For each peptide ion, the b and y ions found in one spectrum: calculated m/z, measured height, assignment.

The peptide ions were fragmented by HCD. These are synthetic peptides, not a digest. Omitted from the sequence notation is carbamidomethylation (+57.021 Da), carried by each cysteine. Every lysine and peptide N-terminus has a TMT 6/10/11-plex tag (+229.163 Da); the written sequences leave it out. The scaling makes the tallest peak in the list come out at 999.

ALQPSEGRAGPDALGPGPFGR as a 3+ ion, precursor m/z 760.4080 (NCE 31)
175.119 <240> y1
232.140 <60> y2
301.207 <430> b1
315.672 <20> y6^2
379.209 <20> y3
414.291 <420> b2
476.262 <80> y4
533.283 <60> y5
534.804 <200> b8^2
542.350 <719> b3
598.833 <40> b10^2
630.336 <200> y6
639.403 <10> b4
684.363 <20> y14^2
687.357 <350> y7
704.873 <999> b12^2
712.873 <420> y15^2
726.435 <80> b5
740.391 <260> b13^2

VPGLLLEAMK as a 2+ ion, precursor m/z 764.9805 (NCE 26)
329.239 <999> b1
376.276 <60> y1
426.291 <10> b2
483.313 <10> b3
507.316 <40> y2
578.353 <90> y3
596.397 <50> b4
600.865 <370> y9^2
707.396 <70> y4
709.481 <60> b5
820.480 <70> y5
822.565 <40> b6
933.564 <50> y6
951.608 <70> b7
1022.645 <20> b8
1046.648 <10> y7
1103.670 <10> y8
1153.685 <30> b9
1200.722 <959> y9

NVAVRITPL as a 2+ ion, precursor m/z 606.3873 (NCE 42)
132.102 <10> y1
229.155 <999> y2
330.202 <120> y3
344.213 <440> b1
385.248 <430> b5^2
441.790 <30> b6^2
443.282 <390> b2
492.314 <70> b7^2
514.319 <659> b3
540.840 <20> b8^2
599.388 <30> y5
613.387 <260> b4
698.456 <30> y6
769.488 <100> b5
868.561 <60> y8
983.620 <50> b7

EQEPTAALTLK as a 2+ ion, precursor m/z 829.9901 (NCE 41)
359.213 <999> b1
376.276 <669> y1
487.271 <889> b2
489.360 <350> y2
590.407 <360> y3
616.314 <919> b3
703.492 <210> y4
713.367 <110> b4
774.529 <160> y5
814.414 <220> b5
845.566 <80> y6
885.452 <330> b6
946.613 <40> y7
956.489 <310> b7
1043.666 <170> y8
1069.573 <100> b8
1170.620 <40> b9
1172.709 <30> y9
1283.704 <20> b10
1300.767 <20> y10

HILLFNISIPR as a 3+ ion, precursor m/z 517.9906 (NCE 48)
175.119 <190> y1
184.118 <20> b1^2
240.660 <40> b2^2
272.172 <250> y2
297.202 <40> b3^2
367.229 <999> b1
385.256 <50> y3
472.288 <270> y4
480.313 <739> b2
585.372 <200> y5
593.397 <350> b3
699.415 <90> y6
706.481 <60> b4
846.483 <30> y7

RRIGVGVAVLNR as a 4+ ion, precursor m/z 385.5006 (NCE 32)
175.119 <230> y1
201.627 <10> y3^2
238.164 <20> b4^3
271.187 <10> b5^3
271.690 <10> b2^2
289.162 <300> y2
290.194 <140> b6^3
323.217 <60> b7^3
346.896 <30> b8^3
356.743 <20> b4^2
386.271 <120> b1
402.246 <999> y3
406.277 <60> b5^2
434.788 <709> b6^2
484.322 <549> b7^2
501.314 <420> y4
519.840 <579> b8^2
569.375 <70> b9^2
572.352 <250> y5
868.568 <30> b6
967.636 <20> b7

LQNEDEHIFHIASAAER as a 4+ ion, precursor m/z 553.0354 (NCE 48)
175.119 <799> y1
304.162 <80> y2
343.254 <739> b1
375.199 <180> y3
427.728 <30> y8^2
446.236 <220> y4
471.313 <549> b2
533.268 <739> y5
548.267 <599> b7^2
585.356 <270> b3
604.305 <969> y6
604.809 <60> b8^2
714.398 <160> b4
717.389 <230> y7
829.425 <749> b5
854.448 <70> y8
958.468 <999> b6
1001.516 <80> y9
1095.527 <130> b7
1114.600 <20> y10
1208.611 <20> b8

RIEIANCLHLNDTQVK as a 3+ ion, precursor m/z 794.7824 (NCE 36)
314.703 <70> b3^2
376.276 <999> y1
386.271 <130> b1
406.763 <40> b5^2
463.785 <80> b6^2
475.344 <380> y2
543.800 <769> b7^2
592.335 <200> y8^2
600.342 <549> b8^2
603.403 <210> y3
628.398 <110> b3
668.872 <629> b9^2
704.450 <519> y4
725.414 <150> b10^2
782.435 <150> b11^2
812.519 <80> b5
819.477 <310> y5
839.948 <230> b12^2
890.472 <60> b13^2
926.562 <180> b6
933.520 <819> y6
954.502 <130> b14^2
1046.604 <549> y7
1086.593 <250> b7
1183.663 <190> y8
1199.677 <559> b8
1336.736 <80> b9

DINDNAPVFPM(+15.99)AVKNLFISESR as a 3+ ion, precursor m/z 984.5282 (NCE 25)
262.151 <333> y2
687.351 <666> b4
868.982 <500> y13^2
872.431 <500> b6
942.516 <166> y14^2
965.505 <333> y8
1040.577 <500> y16^2
1068.552 <166> b8
1076.095 <166> y17^2
1107.603 <166> b16^2
1133.117 <999> y18^2
1215.621 <333> b9
1247.652 <166> y20^2
1345.717 <333> b20^2

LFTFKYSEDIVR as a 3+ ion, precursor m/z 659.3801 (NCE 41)
175.119 <629> y1
274.187 <40> y2
343.254 <999> b1
387.271 <430> y3
490.323 <619> b2
502.298 <110> y4
548.352 <200> b5^2
591.370 <120> b3
619.851 <20> y8^2
629.884 <60> b6^2
673.400 <100> b7^2
693.385 <40> y9^2
718.373 <90> y6
737.921 <50> b8^2
738.439 <100> b4
743.909 <60> y10^2
795.434 <589> b9^2
817.443 <130> y11^2
851.976 <60> b10^2
881.436 <110> y7
901.511 <80> b11^2
1238.694 <20> y8
1589.862 <20> b9

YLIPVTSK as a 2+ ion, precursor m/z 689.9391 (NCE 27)
376.276 <40> y1
380.742 <20> y5^2
393.234 <170> b1
463.308 <40> y2
506.318 <370> b2
564.355 <70> y3
619.402 <779> b3
663.424 <20> y4
716.454 <10> b4
760.477 <999> y5
815.523 <30> b5
873.561 <110> y6
916.570 <20> b6
986.645 <80> y7

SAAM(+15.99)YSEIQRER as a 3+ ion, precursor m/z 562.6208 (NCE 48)
175.119 <569> y1
230.635 <20> y3^2
294.664 <30> y4^2
304.162 <170> y2
317.202 <230> b1
351.206 <230> y5^2
388.239 <549> b2
415.728 <90> y6^2
459.276 <999> b3
540.775 <80> y8^2
588.321 <30> y4
606.312 <90> b4
701.405 <30> y5
769.375 <10> b5
830.448 <10> y6
917.480 <30> y7

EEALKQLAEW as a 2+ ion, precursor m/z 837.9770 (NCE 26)
359.213 <60> b1
488.255 <70> b2
515.321 <50> b5^2
559.292 <30> b3
579.350 <150> b6^2
635.892 <330> b7^2
646.320 <20> y5
671.411 <500> b8^2
672.377 <70> b4
735.932 <999> b9^2
1003.577 <80> y6
1029.635 <50> b5
1116.661 <50> y7
1157.693 <40> b6
1187.699 <80> y8
1270.777 <20> b7
1316.741 <80> y9
1341.814 <20> b8